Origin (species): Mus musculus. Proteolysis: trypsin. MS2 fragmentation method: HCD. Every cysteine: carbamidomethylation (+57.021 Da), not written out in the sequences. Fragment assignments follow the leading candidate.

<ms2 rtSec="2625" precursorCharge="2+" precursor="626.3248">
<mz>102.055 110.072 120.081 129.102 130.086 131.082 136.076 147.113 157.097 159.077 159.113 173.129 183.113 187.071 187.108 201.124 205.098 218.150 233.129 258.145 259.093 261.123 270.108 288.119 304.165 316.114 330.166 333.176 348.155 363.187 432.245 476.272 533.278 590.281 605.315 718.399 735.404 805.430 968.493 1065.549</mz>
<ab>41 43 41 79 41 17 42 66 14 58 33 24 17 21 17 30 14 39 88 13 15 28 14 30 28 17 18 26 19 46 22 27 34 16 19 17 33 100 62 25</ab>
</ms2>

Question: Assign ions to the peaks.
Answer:
  147.11 y1
  363.19 y3
  476.27 y4
  605.32 y5
  718.40 y6
  805.43 y7
  968.49 y8
  1065.55 y9
  533.28 y9^2
  187.11 b2
  129.10 y1-H2O
  130.09 y1-NH3
  258.15 y2-H2O
  159.11 a2
  173.13 internal SL-CO
  183.11 internal SL-H2O
  201.12 internal SL
  233.13 internal PY-CO
  261.12 internal PY
  330.17 internal SLE
  348.16 internal SPY
  590.28 internal PYSLE
  102.06 imm E
  136.08 imm Y

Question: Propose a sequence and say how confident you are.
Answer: VSPYSLEISEK - 99%

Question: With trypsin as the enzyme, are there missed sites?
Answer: No site was missed.

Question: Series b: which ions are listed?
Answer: b2.